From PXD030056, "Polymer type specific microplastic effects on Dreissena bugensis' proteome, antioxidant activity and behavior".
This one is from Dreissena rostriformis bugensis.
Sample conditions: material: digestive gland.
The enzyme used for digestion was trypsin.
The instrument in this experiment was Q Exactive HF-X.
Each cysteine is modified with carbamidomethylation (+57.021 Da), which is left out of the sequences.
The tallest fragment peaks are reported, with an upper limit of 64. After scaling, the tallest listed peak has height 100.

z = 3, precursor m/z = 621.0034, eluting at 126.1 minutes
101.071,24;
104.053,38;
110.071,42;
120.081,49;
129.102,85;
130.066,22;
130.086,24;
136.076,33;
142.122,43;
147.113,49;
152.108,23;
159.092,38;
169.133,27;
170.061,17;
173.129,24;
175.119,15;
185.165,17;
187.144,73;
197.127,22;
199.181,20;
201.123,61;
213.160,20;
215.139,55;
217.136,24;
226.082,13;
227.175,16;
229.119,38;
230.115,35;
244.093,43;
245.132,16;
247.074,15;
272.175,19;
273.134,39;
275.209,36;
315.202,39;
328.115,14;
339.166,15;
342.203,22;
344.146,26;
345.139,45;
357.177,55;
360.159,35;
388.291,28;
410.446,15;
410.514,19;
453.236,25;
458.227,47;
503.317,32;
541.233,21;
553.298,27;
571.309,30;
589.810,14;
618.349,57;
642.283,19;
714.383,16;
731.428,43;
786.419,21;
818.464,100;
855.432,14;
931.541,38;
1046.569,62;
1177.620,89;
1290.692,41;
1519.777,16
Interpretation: not identified
Observed mass: 1859.988 Da